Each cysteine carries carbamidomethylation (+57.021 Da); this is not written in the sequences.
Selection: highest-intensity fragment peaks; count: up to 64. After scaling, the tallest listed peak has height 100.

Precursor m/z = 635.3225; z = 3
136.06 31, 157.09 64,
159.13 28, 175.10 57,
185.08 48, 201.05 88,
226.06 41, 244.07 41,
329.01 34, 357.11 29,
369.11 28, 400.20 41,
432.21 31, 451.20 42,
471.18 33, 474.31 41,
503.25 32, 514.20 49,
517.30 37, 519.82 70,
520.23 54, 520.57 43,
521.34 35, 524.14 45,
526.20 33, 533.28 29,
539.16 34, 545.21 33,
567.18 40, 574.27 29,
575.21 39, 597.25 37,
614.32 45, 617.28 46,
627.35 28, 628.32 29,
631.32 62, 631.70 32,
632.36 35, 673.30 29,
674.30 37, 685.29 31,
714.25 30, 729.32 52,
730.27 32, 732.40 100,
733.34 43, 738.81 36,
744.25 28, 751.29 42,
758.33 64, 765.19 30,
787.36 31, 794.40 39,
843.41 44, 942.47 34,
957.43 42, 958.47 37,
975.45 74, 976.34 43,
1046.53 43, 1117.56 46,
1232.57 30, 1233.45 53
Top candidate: LANELMDAANETGSAIRK - 0.99
Elemental formula: C78H134N24O29S
Calculated monoisotopic mass: 1902.9469 Da
Precursor mass error: -0.7 ppm
Matched intensity: 29%
From protein: Small ribosomal subunit protein uS7 (rpsG, Q118Z4)
Taxon: Trichodesmium erythraeum
Neutral mass: 1902.946 Da
Order not fixed by the main ion series: L1-A2, N3-E4, L5-M6, N10-E11, S14-K18
Peaks accounted for:
* 157.09 = a(2)
* 185.08 = b(2)
* 574.27 = y(5)
* 617.28 = y(12)^2
* 628.32 = b(12)-18^2
* 631.32 = y(6)
* 673.30 = y(13)-18^2
* 714.25 = y(7)-18
* 732.40 = y(7)
* 733.34 = y(7) isotope
* 738.81 = y(14)^2
* 787.36 = b(7)
* 975.45 = y(9)
* 976.34 = y(9) isotope
* 1046.53 = y(10)
* 1117.56 = y(11)
* 1232.57 = y(12)

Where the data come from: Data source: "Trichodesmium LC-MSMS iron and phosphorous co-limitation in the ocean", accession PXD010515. Species: Trichodesmium erythraeum IMS101. The sample: strain: IMS101. Enzyme used for proteolysis: trypsin. Source instrument: Orbitrap Fusion. Fragment tolerance: 0.5 m/z.